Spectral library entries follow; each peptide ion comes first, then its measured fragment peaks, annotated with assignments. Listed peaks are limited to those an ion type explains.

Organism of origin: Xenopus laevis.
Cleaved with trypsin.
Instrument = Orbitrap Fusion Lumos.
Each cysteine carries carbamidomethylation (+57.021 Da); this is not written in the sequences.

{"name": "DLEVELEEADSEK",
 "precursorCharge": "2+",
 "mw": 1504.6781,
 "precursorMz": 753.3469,
 "mzs": [102.0549,129.1023,147.1122,201.1229,211.1063,215.1392,229.1178,243.1345,258.1457,276.1550,340.1516,358.1605,363.1874,457.2256,478.2149,549.2495,586.2737,678.2936,807.3344,920.4198,1031.4520,1049.4611,1148.5291,1277.5690],
 "intensities": [9,10,8,100,8,6,86,11,5,8,8,75,16,9,14,19,10,21,32,39,13,57,41,14],
 "label": ["immonium E","y1-H2O","y1","a2","b2-H2O","internal LE-CO","b2","internal LE","y2-H2O","y2","b3-H2O","b3","y3","b4","y4","y5","b5","y6","y7","y8","y9-H2O","y9","y10","y11"]}
Assignment confidence: 99%

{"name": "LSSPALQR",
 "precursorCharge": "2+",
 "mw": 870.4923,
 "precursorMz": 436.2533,
 "mzs": [141.1014,157.0598,157.0966,167.0823,169.0968,173.1283,175.0717,175.1188,183.1125,185.0925,201.1231,270.1440,292.6792,303.1773,327.1902,336.1955,416.2617,487.2992,567.3269,584.3505,671.3829,758.4152],
 "intensities": [5,5,17,6,11,33,5,32,39,9,27,20,53,12,24,8,38,49,7,100,65,73],
 "label": ["internal PA-CO","internal SS-H2O","internal SP-CO","internal SP-H2O","internal PA","a2","internal SS","y1","b2-H2O","internal SP","b2","b3-H2O","y5²⁺","y2","y6-H2O²⁺","y6²⁺","y3","y4","y5-NH3","y5","y6","y7"]}
Assignment confidence: 99%

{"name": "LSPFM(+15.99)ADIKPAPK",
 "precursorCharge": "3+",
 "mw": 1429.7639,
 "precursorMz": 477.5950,
 "mzs": [120.0807,129.1020,130.0859,147.1125,173.1281,201.1231,244.1653,327.2210,392.1640,410.8903,412.2555,535.3083,567.3030,578.2271,583.8348,615.8319,653.4407,659.3484,768.4663],
 "intensities": [28,100,14,28,89,72,69,30,21,39,75,13,26,44,17,57,56,15,17],
 "label": ["immonium F","y1-H2O","y1-NH3","y1","a2","b2","y2","y6²⁺","internal PFM(+15.99)","y11³⁺","y4","y10-CH4SO²⁺","y10²⁺","internal PFM(+15.99)AD","y11-CH4SO²⁺","y11²⁺","y6","y12²⁺","y7"]}
Assignment confidence: 99%